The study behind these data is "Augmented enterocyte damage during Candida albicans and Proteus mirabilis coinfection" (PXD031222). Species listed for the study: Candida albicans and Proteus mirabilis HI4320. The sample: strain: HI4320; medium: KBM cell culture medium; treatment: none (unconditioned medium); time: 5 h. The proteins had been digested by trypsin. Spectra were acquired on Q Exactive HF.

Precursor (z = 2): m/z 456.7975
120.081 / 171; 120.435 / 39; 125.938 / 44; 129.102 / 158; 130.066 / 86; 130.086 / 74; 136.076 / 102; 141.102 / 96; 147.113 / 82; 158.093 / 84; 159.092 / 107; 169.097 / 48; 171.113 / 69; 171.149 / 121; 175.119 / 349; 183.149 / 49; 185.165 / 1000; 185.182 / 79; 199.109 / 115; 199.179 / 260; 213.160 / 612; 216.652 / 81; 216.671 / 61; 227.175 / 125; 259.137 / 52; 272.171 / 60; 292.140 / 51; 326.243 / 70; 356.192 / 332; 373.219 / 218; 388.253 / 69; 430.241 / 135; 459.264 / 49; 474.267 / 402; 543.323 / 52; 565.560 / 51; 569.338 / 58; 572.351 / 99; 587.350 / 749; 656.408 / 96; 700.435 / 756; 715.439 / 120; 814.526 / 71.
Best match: VLILTPTR (98%)
Modified residues: none; Chemical formula: C42H77N11O11; Calculated monoisotopic mass: 911.5804 Da; Mass error: +0.0 ppm; Stretches of unproven order: V1-L2, P6-T7
Identified fragments:
  185.165 a2
  700.435 y6
  587.350 y5
  213.160 b2
  474.267 y4
  175.119 y1
  356.192 y3-NH3
  199.179 int LI-CO
  373.219 y3
  227.175 int LI
  199.109 int TP
  158.093 y1-NH3
  326.243 b3
  171.113 int TP-CO
  569.338 y5-H2O
  259.137 y2-NH3